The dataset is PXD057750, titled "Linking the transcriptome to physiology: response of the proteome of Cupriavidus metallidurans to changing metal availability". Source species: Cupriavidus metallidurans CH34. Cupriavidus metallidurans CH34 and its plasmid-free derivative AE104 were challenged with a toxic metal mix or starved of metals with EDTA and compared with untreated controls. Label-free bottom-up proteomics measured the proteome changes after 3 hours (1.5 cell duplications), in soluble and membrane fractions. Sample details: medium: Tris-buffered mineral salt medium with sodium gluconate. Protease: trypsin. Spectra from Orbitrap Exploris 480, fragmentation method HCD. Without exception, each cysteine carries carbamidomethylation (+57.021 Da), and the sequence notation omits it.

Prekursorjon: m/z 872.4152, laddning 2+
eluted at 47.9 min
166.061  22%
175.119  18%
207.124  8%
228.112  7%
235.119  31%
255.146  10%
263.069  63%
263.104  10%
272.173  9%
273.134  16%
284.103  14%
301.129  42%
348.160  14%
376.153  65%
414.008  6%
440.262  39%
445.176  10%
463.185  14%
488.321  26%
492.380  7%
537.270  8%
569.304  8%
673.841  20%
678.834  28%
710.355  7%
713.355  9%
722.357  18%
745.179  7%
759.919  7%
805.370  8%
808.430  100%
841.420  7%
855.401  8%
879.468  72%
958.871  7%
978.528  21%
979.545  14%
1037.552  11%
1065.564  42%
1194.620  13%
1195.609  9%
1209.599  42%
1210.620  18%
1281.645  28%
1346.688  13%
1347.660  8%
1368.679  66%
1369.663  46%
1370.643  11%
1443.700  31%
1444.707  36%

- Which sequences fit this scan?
  M[Oxidation]DISSESVAPAAEPAPR
Match confidence: 0.99

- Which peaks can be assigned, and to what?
  175.12 -> y1, 255.15 -> y2-NH3, 263.07 -> b2, 272.17 -> y2, 348.16 -> a3, 376.15 -> b3, 440.26 -> y4, 445.18 -> b4-H2O, 463.19 -> b4, 537.27 -> int PAAEPA, 569.30 -> y5, 808.43 -> y8, 879.47 -> y9, 978.53 -> y10, 1065.56 -> y11, 1194.62 -> y12, 1281.65 -> y13, 1368.68 -> y14

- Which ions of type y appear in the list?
  y1, y2, y4, y5, y8, y9, y10, y11, y12, y13 and y14.

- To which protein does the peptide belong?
  Transcriptional regulator, IclR-family (Rmet_2652, Q1LJZ9), residues 1 to 17.

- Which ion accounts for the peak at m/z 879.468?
  m/z 879.468: y9, the last 9 residues (APAAEPAPR), charge 1+.

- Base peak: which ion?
  The peak at m/z 808.430 is the ion y8, which here means the last 8 residues (PAAEPAPR), charge 1+.